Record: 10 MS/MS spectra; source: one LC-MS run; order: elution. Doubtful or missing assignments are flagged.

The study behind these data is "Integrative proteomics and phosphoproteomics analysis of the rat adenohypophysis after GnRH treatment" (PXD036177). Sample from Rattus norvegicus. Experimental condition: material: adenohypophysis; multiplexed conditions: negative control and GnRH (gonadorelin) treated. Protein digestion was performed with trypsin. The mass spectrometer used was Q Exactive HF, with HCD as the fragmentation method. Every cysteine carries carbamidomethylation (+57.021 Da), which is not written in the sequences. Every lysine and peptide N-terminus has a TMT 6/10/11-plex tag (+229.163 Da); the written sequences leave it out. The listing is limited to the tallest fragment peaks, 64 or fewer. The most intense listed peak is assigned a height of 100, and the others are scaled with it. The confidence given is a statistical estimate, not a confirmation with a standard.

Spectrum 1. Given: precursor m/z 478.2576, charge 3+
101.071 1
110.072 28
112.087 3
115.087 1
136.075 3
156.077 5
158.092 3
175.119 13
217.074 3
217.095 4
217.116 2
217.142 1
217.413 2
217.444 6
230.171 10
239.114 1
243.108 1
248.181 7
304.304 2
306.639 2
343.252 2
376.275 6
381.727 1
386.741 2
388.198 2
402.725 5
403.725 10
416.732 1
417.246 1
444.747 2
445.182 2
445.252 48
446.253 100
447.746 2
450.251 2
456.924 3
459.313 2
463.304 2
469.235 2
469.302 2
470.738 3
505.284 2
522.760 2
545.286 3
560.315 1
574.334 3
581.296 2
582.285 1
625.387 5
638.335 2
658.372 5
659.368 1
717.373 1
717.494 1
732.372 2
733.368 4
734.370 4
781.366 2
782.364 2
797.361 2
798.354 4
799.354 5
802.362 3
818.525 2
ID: NNSLHDM(ox)K, probability 0.85
Modifications: oxidation on M7
Molecular formula: C54[13C]8H103N15[15N]2O19S
Monoisotopic mass: 1431.7546 Da
Precursor mass error: -2.5 ppm
Ion assignments:
110.072,Imm-H
230.171,intact tag
376.275,y1
658.372,b4
456.924,prec-CH4SO+++
545.286,b3
444.747,y5++
459.313,y2-CH4SO
388.198,y4++
638.335,y3

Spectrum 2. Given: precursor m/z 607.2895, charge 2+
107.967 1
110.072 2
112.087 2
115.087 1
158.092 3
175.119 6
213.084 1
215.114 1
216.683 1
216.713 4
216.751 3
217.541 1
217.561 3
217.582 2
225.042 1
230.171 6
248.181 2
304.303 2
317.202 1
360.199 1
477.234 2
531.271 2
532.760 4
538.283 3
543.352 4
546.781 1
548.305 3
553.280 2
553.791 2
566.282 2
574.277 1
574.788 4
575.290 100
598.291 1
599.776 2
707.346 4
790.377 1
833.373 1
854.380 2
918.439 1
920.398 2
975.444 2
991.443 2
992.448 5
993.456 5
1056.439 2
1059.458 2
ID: SCVMM(ox)QGR, probability 0.85
Modifications: oxidation on M5
Molecular formula: C44[13C]4H85N14[15N]O15S3
Monoisotopic mass: 1212.5616 Da
Precursor mass error: +2.3 ppm
Species: Rattus norvegicus
Ion assignments:
575.290,prec-CH4SO++
230.171,intact tag
175.119,y1
707.346,b4
158.092,y1-NH3
548.305,a3
112.087,Imm-R-NH3
477.234,b2
854.380,b5
790.377,b5-CH4SO
317.202,b1
215.114,y2-NH3
833.373,y7-CH4SO
360.199,y3
574.277,y5-CH4SO
918.439,b6-CH4SO

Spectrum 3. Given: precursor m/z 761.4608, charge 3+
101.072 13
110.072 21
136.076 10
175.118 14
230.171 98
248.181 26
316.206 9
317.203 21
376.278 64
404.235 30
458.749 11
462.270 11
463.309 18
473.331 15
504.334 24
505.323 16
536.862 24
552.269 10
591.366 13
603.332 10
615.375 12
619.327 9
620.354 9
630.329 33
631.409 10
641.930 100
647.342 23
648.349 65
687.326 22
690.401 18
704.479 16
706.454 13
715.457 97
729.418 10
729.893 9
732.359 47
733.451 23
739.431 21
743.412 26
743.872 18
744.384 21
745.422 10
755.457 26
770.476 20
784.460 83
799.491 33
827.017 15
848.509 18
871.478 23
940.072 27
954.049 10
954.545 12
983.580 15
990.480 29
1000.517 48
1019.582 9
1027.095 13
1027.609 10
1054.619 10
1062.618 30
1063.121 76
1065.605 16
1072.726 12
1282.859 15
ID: SSPEIQEPIKPLEK, probability 0.99
Modifications: only the fixed ones
Molecular formula: C95[13C]12H179N20[15N]3O30
Monoisotopic mass: 2281.3502 Da
Precursor mass error: +4.5 ppm
Species: Rattus norvegicus
Ion assignments:
641.930,y7++
230.171,intact tag
715.457,y4
784.460,b10++
376.278,y1
1000.517,b7
630.329,b4
404.235,b2
940.072,y12++
755.457,prec-H2O+++
743.412,b5
536.862,y5++
871.478,b6
317.203,b1
770.476,y9++
505.323,y2
1282.859,y7
983.580,y13++
827.017,y10++
706.454,y8++
101.072,Imm-Q
954.545,b13++ 13C
1072.726,y5
954.049,b13++

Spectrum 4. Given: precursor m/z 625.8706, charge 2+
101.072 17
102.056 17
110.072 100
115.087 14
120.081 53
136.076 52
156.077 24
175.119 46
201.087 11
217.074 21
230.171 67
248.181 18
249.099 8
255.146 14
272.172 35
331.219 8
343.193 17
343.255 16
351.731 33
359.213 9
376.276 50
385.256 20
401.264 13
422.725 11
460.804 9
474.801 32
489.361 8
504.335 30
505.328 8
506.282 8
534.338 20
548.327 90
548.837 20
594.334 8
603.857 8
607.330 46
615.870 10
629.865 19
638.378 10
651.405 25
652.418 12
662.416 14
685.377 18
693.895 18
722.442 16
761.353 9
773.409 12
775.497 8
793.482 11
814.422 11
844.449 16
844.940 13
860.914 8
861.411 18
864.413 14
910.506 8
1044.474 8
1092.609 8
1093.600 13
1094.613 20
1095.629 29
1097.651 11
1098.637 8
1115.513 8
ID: TALFLATER, probability 0.75
Ion assignments:
230.171,intact tag
120.081,Imm-F
175.119,y1
102.056,Imm-E
662.416,b4
331.219,b1
775.497,b5
Probably mixed in: KDVFFYQADDEHYIPR/4 at m/z 626.08, with y2 272.172, y3 385.256, y5 685.377, y6 814.422, y8 1044.474, y9 1115.513

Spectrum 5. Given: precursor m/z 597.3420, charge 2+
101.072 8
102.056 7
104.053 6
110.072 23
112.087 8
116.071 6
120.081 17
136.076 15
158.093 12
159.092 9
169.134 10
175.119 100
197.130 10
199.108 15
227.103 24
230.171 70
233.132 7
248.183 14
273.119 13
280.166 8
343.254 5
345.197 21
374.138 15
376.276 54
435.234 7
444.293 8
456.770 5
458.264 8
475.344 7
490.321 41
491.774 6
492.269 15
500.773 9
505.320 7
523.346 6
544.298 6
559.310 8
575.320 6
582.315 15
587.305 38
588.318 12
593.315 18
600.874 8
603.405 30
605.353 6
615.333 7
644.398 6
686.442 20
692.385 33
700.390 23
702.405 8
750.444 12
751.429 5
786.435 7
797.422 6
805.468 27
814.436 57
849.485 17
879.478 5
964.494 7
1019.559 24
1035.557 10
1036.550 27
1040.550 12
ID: DFTVLVDR, probability 0.99
Modifications: only the fixed ones
Molecular formula: C51[13C]4H89N12[15N]O16
Monoisotopic mass: 1192.6655 Da
Precursor mass error: +3.3 ppm
Species: Rattus norvegicus
Ion assignments:
175.119,y1
230.171,intact tag
692.385,b4
805.468,b5
1019.559,b7
345.197,b1
593.315,b3
120.081,Imm-F
849.485,y7
492.269,b2
273.119,y2-NH3
158.093,y1-NH3
112.087,Imm-R-NH3
702.405,y6

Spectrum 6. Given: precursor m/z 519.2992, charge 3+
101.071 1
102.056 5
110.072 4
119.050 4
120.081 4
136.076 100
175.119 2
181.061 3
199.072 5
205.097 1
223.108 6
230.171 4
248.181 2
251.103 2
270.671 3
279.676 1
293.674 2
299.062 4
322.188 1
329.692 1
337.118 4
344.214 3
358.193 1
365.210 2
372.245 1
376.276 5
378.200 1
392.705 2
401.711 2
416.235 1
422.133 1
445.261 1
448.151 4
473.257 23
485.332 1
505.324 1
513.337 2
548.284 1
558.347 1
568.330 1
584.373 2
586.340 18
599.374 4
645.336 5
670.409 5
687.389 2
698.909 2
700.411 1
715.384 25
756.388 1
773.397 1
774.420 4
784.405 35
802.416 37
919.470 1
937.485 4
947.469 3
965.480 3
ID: AALNALQPPEFR, probability 0.90
Modifications: only the fixed ones
Molecular formula: C68[13C]4H115N18[15N]O19
Monoisotopic mass: 1554.8721 Da
Precursor mass error: +2.3 ppm
Species: Rattus norvegicus
Ion assignments:
102.056,Imm-E
645.336,y5
670.409,b5
230.171,intact tag
599.374,b4
120.081,Imm-F
175.119,y1
101.071,Imm-Q
378.200,y6-H2O++
322.188,y2
773.397,y6
485.332,b3
548.284,y4
372.245,b2

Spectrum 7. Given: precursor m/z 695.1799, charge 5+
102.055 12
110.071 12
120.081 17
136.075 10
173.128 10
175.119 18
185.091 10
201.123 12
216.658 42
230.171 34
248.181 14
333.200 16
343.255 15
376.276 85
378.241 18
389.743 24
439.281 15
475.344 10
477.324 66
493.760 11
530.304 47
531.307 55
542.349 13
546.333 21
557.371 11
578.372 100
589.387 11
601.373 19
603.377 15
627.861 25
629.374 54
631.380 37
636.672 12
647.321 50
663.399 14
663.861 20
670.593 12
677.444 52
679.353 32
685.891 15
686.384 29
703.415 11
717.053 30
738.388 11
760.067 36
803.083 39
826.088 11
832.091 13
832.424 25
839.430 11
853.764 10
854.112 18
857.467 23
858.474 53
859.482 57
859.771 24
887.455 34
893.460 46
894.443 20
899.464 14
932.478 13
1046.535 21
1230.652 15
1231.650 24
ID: NREELDKYWSQQIEESTTVVTTK, probability 0.99
Modifications: only the fixed ones
Molecular formula: C144[13C]12H250N35[15N]3O50
Monoisotopic mass: 3470.8502 Da
Precursor mass error: +3.7 ppm
Species: Rattus norvegicus
Ion assignments:
578.372,y3
376.276,y1
477.324,y2
677.444,y4
803.083,b15+++
760.067,b14+++
230.171,intact tag
679.353,b12+++
717.053,b13+++
832.424,b16+++ 13C
439.281,y6++
899.464,b18+++
832.091,b16+++
932.478,b19+++
636.672,b11+++
102.055,Imm-E
493.760,b6++
136.075,Imm-Y

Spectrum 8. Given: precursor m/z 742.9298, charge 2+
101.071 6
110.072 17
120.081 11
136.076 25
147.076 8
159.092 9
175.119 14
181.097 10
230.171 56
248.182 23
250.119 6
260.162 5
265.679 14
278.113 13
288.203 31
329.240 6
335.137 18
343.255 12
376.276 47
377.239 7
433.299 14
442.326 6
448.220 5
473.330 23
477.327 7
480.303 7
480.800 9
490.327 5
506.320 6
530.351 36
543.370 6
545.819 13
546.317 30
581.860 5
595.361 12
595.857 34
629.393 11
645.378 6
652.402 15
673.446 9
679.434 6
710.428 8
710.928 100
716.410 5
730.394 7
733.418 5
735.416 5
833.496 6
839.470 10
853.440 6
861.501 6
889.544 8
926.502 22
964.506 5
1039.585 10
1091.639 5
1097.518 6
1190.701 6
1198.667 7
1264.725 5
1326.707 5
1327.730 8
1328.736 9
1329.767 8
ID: FLEEIM(ox)TK, probability 0.90
Modifications: oxidation on M6
Molecular formula: C62[13C]8H115N11[15N]2O19S
Monoisotopic mass: 1483.8362 Da
Precursor mass error: +6.0 ppm
Species: Rattus norvegicus
Ion assignments:
710.928,prec-CH4SO++
230.171,intact tag
376.276,y1
120.081,Imm-F
673.446,y4-CH4SO
477.327,y2
377.239,b1
730.394,b4-H2O
861.501,b5
490.327,b2

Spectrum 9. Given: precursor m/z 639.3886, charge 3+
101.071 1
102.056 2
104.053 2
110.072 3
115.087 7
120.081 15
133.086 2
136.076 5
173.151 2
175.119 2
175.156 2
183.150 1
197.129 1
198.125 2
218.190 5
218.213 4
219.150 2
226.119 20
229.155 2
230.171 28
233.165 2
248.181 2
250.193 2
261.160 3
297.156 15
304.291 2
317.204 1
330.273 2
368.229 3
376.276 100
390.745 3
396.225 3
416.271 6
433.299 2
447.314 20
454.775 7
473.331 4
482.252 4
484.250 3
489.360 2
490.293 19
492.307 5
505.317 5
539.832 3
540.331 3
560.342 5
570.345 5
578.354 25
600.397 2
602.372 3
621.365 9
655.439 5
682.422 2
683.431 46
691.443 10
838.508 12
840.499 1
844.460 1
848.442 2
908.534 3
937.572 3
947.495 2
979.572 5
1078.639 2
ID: SVPGLPQAVFLMAK, probability 0.99
Modifications: only the fixed ones
Molecular formula: C84[13C]8H152N18[15N]2O21S
Monoisotopic mass: 1915.1371 Da
Precursor mass error: +3.6 ppm
Ion assignments:
376.276,y1
683.431,b5
230.171,intact tag
578.354,y3
447.314,y2
226.119,internal PQ
120.081,Imm-F
297.156,internal PQA
838.508,y5
691.443,y4
416.271,b2
570.345,b4
560.342,y3-H2O
655.439,a5
979.572,b8
908.534,b7
396.225,internal GLPQ
937.572,y6
261.160,internal FL
233.165,internal FL-CO
198.125,internal PQ-CO
104.053,Imm-M
1078.639,b9
101.071,Imm-Q
197.129,internal VP
317.204,b1

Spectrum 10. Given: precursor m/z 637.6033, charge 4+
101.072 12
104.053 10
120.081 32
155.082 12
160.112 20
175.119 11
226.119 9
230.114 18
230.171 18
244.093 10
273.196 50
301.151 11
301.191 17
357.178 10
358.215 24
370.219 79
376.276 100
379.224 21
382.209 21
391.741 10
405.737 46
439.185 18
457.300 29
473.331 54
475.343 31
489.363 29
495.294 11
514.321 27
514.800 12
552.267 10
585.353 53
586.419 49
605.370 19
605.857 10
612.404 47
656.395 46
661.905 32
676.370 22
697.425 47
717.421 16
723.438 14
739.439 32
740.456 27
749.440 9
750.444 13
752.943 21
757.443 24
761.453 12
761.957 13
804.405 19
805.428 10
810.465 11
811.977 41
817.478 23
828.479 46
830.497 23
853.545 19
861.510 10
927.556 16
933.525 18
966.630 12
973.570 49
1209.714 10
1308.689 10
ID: VQPYLPELMECMLQPLK, probability 0.90
Modifications: only the fixed ones
Molecular formula: C110[13C]8H193N23[15N]2O30S3
Monoisotopic mass: 2546.3716 Da
Precursor mass error: +4.9 ppm
Ion assignments:
376.276,y1
586.419,y3
489.363,y2
457.300,b2
830.497,b5
230.171,intact tag
717.421,b4
927.556,b6
101.072,Imm-Q
104.053,Imm-M